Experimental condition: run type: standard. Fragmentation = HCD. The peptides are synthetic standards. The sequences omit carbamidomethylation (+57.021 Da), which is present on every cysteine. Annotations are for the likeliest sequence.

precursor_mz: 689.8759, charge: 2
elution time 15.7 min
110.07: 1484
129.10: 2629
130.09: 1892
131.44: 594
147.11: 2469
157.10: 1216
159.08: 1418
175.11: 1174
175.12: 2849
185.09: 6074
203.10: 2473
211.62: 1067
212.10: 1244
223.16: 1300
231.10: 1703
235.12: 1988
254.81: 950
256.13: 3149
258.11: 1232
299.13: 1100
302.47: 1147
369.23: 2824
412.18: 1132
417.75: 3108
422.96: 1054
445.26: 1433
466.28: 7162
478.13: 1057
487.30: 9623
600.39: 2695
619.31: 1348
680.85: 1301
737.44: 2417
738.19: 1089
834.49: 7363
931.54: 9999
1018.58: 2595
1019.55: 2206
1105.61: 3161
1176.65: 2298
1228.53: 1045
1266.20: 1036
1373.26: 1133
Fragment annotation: 931.54 -> y_8; 487.30 -> y_4; 834.49 -> y_7; 466.28 -> y_8++; 185.09 -> b_2-H2O; 1105.61 -> y_10; 256.13 -> b_3-H2O; 417.75 -> y_7++; 175.12 -> y_1; 369.23 -> y_6++; 600.39 -> y_5; 1018.58 -> y_9; 203.10 -> b_2; 737.44 -> y_6; 1176.65 -> y_11; 235.12 -> int. PH; 110.07 -> immonium H; 445.26 -> int. PPHL; 159.08 -> int. AS; 175.11 -> a_2
Hits:
* TTASSPPHLPSKR	0.99
Molecular formula: C59H99N19O19; Residues whose order the peaks leave open: P10-K12